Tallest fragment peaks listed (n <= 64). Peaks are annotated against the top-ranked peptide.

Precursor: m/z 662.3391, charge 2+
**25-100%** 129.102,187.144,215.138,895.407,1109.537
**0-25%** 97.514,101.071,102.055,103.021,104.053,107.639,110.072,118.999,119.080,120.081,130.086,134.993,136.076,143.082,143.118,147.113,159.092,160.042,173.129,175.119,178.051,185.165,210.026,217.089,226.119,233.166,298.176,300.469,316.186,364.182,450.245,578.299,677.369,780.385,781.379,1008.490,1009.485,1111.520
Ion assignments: 175.119 y1 +R, 450.245 y3 +FQ, 578.299 y4 +Q, 677.369 y5 +V, 780.385 y6 +C, 895.407 y7 +D, 1008.490 y8 +I, 1109.537 y9 +T, 215.138 b2 +TL, 316.186 b3 +T, 298.176 b3-H2O, 187.144 a2, 101.071 Q immonium, 120.081 F immonium, 1009.485 y8 isotope
Sequences that fit:
1) TLTIDCVQFQR: 0.99
PTMs: none; Neutral mass: 1322.664 Da; Order not fixed by the main ion series: T1-L2, F9-Q10

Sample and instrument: Species in the dataset: Homo sapiens and Mus musculus. Protein cleavage by trypsin. Acquired on Q Exactive.